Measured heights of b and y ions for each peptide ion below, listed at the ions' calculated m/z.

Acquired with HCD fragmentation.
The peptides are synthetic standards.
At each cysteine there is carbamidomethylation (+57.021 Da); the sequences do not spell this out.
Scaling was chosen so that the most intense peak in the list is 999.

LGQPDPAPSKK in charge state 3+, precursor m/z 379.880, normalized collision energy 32
147.113 90 y(1)
171.113 120 b(2)
230.150 100 y(4)++
275.208 150 y(2)
299.171 460 b(3)
314.195 190 y(6)++
362.240 160 y(3)
396.224 50 b(4)
420.235 70 y(8)++
459.293 999 y(4)
511.251 290 b(5)
530.330 100 y(5)
608.304 40 b(6)
627.382 410 y(6)
742.409 30 y(7)
839.462 70 y(8)

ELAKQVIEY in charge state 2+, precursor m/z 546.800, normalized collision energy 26
182.081 999 y(1)
243.134 297 b(2)
311.124 270 y(2)
314.171 27 b(3)
335.200 40 b(6)++
391.742 40 b(7)++
424.208 54 y(3)
442.266 54 b(4)
456.263 40 b(8)++
570.325 81 b(5)
669.393 513 b(6)
779.430 67 y(6)
782.477 419 b(7)
850.467 189 y(7)
911.520 283 b(8)

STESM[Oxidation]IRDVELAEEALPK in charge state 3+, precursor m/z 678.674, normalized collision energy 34
147.113 240 y(1)
189.087 220 b(2)
244.166 999 y(2)
357.250 70 y(3)
428.287 50 y(4)
557.329 90 y(5)
582.764 30 b(10)++
639.306 20 b(11)++
685.370 50 y(12)++
686.372 180 y(6)
741.912 40 y(13)++
757.409 200 y(7)
815.429 50 y(14)++
858.945 170 y(15)++
870.493 120 y(8)
923.467 190 y(16)++
936.409 90 b(8)
999.536 80 y(9)
1164.520 110 b(10)

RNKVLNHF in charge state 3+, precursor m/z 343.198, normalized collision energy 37
166.086 230 y(1)
249.661 140 b(4)++
271.151 599 b(2)
303.145 849 y(2)
363.224 10 b(6)++
399.246 999 b(3)
417.188 190 y(3)
431.754 10 b(7)++
498.315 70 b(4)
530.272 110 y(4)
611.399 30 b(5)
725.442 60 b(6)

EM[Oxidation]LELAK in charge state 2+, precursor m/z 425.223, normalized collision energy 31
147.113 649 y(1)
218.150 579 y(2)
277.085 70 b(2)
331.234 450 y(3)
360.702 40 y(6)++
390.169 50 b(3)
460.277 480 y(4)
573.361 999 y(5)
632.296 30 b(5)
720.396 50 y(6)

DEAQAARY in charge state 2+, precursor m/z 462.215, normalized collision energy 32
182.081 130 y(1)
245.077 769 b(2)
316.114 90 b(3)
338.182 90 y(2)
409.219 250 y(3)
480.257 849 y(4)
515.210 10 b(5)
608.315 569 y(5)
679.352 999 y(6)
742.348 10 b(7)
808.395 60 y(7)

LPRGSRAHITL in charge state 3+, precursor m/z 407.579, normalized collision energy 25
132.102 150 y(1)
233.150 280 y(2)
438.252 999 b(8)++
494.794 789 b(9)++
545.317 460 b(10)++
554.330 160 y(5)

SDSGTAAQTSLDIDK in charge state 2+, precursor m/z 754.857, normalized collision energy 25
147.113 80 y(1)
203.066 160 b(2)
262.140 250 y(2)
290.098 80 b(3)
347.120 60 b(4)
375.224 120 y(3)
448.167 180 b(5)
460.240 10 y(8)++
490.251 220 y(4)
495.759 10 y(9)++
519.205 180 b(6)
531.277 10 y(10)++
581.801 40 y(11)++
590.242 170 b(7)
603.335 110 y(5)
610.312 40 y(12)++
653.828 200 y(13)++
690.367 290 y(6)
718.300 90 b(8)
791.415 559 y(7)
819.348 60 b(9)
906.380 20 b(10)
919.473 549 y(8)
990.510 999 y(9)
1019.464 20 b(11)
1061.547 759 y(10)
1134.491 50 b(12)
1162.595 190 y(11)
1219.616 150 y(12)
1247.575 40 b(13)
1306.649 80 y(13)
1362.602 20 b(14)

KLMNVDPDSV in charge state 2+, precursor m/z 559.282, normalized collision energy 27
118.086 290 y(1)
205.118 480 y(2)
242.186 30 b(2)
320.145 20 y(3)
351.186 30 b(6)++
373.227 110 b(3)
399.713 20 b(7)++
417.198 330 y(4)
457.226 40 b(8)++
487.270 40 b(4)
500.742 100 b(9)++
532.225 200 y(5)
586.338 400 b(5)
701.365 999 b(6)
745.336 20 y(7)
798.418 20 b(7)
876.377 30 y(8)
913.445 759 b(8)
1000.477 470 b(9)

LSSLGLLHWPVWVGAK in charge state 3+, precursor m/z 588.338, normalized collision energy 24
147.113 20 y(1)
201.123 270 b(2)
275.171 40 y(3)
288.155 70 b(3)
374.240 30 y(4)
378.724 30 y(7)++
401.239 30 b(4)
411.248 10 b(8)++
471.763 30 y(8)++
540.293 70 y(9)++
560.319 30 y(5)
571.345 10 b(6)
596.835 100 y(10)++
653.377 60 y(11)++
681.888 889 y(12)++
738.430 200 y(13)++
756.440 210 y(7)
773.432 40 b(14)++
781.946 999 y(14)++
821.488 30 b(8)
825.462 809 y(15)++
942.520 100 y(8)
1007.567 10 b(9)
1079.578 50 y(9)
1192.663 10 y(10)

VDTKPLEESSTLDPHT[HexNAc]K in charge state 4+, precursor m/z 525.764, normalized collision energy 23
147.113 220 y(1)
215.103 999 b(2)
316.150 100 b(3)
392.216 80 b(7)++
444.245 70 b(4)
456.737 410 b(8)++
457.235 160 y(6)++
500.253 519 b(9)++
543.769 80 b(10)++
594.293 340 b(11)++
629.318 70 y(15)+++
650.835 230 b(12)++
654.382 90 b(6)
708.349 639 b(13)++
783.425 430 b(7)
825.404 300 b(15)++
912.467 490 b(8)
913.463 300 y(6)
999.499 320 b(9)
1086.531 230 b(10)
1187.579 230 b(11)
1415.690 80 b(13)

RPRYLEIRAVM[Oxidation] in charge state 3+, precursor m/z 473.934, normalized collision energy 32
166.053 999 y(1)
205.635 247 b(3)++
254.161 79 b(2)
265.122 67 y(2)
287.166 67 b(4)++
343.708 45 b(5)++
408.230 314 b(6)++
410.262 382 b(3)
464.772 123 b(7)++
492.260 56 y(4)
542.822 56 b(8)++
578.341 56 b(9)++
627.875 258 b(10)++
632.348 606 y(10)++
734.387 213 y(6)
847.471 56 y(7)
1010.534 67 y(8)